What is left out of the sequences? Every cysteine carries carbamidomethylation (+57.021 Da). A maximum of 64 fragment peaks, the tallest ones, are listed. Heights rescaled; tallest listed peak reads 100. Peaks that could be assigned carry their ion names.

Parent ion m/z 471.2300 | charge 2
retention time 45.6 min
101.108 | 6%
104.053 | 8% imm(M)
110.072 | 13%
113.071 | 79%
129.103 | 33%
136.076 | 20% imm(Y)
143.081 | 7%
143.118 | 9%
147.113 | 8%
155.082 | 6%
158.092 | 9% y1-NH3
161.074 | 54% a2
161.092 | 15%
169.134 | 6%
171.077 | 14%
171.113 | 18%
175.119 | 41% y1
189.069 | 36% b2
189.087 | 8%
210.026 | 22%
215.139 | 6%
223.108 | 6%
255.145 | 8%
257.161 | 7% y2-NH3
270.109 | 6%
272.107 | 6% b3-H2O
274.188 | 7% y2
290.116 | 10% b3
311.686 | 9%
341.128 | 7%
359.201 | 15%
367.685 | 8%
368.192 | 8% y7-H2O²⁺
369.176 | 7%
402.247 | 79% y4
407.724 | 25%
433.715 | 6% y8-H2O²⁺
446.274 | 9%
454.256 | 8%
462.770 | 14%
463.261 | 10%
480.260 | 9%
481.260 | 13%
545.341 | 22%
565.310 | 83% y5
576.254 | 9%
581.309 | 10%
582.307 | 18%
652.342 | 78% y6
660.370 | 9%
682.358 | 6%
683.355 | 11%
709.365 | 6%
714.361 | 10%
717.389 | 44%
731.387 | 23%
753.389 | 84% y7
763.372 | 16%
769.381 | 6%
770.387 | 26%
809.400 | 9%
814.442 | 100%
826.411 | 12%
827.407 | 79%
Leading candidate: GMTSYGAVR - very strong
Molecular formula: C39H64N12O13S
Explained intensity: 40%
Bond coverage: 6 of 8
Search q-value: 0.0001
Source protein: Uncharacterized protein (DPMN_074710, A0A9D3YKC3)
Protein positions: 161-169
Stretches of unproven order: G1-M2, G6-A7

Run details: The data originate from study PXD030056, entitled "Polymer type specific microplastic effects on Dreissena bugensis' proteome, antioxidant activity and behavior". This sample is of Dreissena rostriformis bugensis origin. Conditions of this sample: material: digestive gland. Digestion enzyme: trypsin. Acquisition was done on Q Exactive HF-X.